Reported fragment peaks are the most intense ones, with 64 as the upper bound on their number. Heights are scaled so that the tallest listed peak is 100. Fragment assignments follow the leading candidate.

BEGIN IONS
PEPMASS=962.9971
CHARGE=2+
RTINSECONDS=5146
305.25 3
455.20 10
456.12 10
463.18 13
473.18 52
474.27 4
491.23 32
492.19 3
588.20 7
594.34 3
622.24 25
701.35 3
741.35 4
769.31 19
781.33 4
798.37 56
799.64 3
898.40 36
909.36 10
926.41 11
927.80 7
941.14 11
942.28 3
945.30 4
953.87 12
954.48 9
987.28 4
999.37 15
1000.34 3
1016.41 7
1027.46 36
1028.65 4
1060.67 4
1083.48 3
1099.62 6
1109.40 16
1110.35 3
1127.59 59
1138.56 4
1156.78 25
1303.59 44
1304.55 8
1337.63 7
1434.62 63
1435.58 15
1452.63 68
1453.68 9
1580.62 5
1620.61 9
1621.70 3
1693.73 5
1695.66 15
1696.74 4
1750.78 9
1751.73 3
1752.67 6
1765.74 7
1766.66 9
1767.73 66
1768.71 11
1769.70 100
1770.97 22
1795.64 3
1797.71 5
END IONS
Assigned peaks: 455.20 is y4-H2O, 463.18 is a1, 473.18 is y4, 474.27 is y4 isotope, 491.23 is b1, 492.19 is b1 isotope, 588.20 is y5, 594.34 is a2, 622.24 is b2, 701.35 is y6, 741.35 is a3, 769.31 is b3, 781.33 is y7-NH3, 798.37 is y7, 898.40 is b4, 909.36 is y8-NH3, 926.41 is y8, 953.87 is precursor-H2O++, 999.37 is b5, 1000.34 is b5 isotope, 1027.46 is y9, 1028.65 is y9 isotope, 1109.40 is b6-H2O, 1127.59 is b6, 1138.56 is y10-H2O, 1303.59 is y11, 1304.55 is y11 isotope, 1337.63 is b8, 1434.62 is y12, 1452.63 is b9, 1453.68 is b9 isotope, 1580.62 is b10, 1693.73 is b11, 1750.78 is b12, 1751.73 is b12 isotope
Proposed peptides:
  (+304.21)-WMFETQPLDQLGR 0.99
Modifications: a TMTpro tag on the N-terminus; Theoretical neutral mass: 1923.9838 Da; Mass error: -2.1 ppm; Bond coverage: 12 of 12; Precursor neutral mass: 1923.980 Da; Order taken from the database: none

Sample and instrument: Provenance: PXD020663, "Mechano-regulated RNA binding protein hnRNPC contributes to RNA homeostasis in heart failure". Material from Homo sapiens was analysed. The study asks how extracellular matrix remodelling in heart failure changes the RNA-binding protein hnRNPC, its localisation to the sarcomeric Z-disk, and alternative splicing. The proteomics part uses hnRNPC immunoprecipitation and TMT-labelled quantitative proteomics. Cleavage enzyme: trypsin. These are CID spectra acquired on Orbitrap Fusion Lumos. Expect fragment mass errors of up to 0.5 m/z.